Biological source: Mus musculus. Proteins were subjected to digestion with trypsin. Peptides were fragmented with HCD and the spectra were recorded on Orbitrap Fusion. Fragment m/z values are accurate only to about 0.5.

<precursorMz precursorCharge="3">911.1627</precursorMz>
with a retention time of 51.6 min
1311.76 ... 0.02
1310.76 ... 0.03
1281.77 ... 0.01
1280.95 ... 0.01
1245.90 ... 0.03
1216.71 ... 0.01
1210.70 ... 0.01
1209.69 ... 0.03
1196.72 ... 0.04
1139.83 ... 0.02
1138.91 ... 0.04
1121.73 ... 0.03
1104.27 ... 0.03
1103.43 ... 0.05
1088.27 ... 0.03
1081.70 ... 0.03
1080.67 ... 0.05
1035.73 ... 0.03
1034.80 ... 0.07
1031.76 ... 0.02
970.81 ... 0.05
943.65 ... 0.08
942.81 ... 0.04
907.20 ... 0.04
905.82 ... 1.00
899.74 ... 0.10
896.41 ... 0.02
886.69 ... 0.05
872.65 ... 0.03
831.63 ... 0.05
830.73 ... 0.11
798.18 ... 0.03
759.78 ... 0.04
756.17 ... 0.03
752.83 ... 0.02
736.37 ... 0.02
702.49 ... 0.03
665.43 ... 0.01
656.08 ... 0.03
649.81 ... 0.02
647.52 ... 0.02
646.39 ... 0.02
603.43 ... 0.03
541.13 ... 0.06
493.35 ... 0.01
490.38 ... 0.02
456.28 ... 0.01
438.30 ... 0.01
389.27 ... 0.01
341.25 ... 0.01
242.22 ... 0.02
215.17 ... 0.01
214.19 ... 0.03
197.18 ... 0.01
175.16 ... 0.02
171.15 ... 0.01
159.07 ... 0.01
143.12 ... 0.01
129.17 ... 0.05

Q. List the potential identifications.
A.
#1 QLVDAHKENSVSITEHLQVITTLR | confident, 99%

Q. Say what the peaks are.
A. y(1) = 175.16 | y(4) = 490.38 | y(5) = 603.43 | y(6) = 702.49 | y(7) = 830.73 | y(8) = 943.65 | y(9) = 1080.67 | y(10) = 1209.69 | y(11) = 1310.76 | y(11)^2+ = 656.08 | y(13)^2+ = 756.17 | y(17)^2+ = 970.81 | y(18)^2+ = 1034.80 | y(19)^2+ = 1103.43 | y(20)^2+ = 1138.91 | y(22)^2+ = 1245.90 | b(2) = 242.22 | b(20)^2+ = 1121.73 | a(2) = 214.19 | y(7) iso1 = 831.63 | y(9) iso1 = 1081.70 | y(10) iso1 = 1210.70 | y(11) iso1 = 1311.76

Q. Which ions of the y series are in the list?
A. y1, y4, y5, y6, y7, y8, y9, y10, y11, y13, y17, y18, y19, y20 and y22.

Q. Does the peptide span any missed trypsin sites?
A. The enzyme failed to cut after K7, giving a count of 1.

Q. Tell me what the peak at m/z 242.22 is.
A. The peak at m/z 242.22 belongs to b(2), i.e. the first 2 residues (QL), charge 1+.

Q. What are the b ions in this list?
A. b2 and b20.